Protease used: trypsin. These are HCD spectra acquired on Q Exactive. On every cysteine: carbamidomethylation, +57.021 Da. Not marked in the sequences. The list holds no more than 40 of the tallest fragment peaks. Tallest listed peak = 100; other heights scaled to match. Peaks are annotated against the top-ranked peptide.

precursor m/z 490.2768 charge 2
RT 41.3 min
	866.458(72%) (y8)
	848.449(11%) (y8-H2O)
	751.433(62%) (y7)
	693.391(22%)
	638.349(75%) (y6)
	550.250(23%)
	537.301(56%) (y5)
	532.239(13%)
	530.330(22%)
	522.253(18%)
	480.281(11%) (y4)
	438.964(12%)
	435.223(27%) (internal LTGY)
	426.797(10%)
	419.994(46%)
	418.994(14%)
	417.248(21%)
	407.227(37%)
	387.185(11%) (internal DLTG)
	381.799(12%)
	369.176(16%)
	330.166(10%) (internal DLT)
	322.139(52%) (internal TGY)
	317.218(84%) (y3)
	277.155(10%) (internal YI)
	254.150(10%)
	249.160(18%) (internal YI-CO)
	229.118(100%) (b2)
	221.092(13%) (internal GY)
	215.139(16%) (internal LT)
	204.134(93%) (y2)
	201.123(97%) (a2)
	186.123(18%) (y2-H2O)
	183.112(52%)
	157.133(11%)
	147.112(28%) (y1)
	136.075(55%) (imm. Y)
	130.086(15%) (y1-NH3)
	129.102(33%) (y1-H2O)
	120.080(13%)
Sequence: IDLTGYIGK
Confidence: 0.99
Formula: C45H74N10O14; Calculated mass: 978.5386 Da; Precursor error: +0.5 ppm; Intensity explained: 73%; Bond coverage: 8 of 8; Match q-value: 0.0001; Observed mass: 978.539 Da; Order taken from the database: none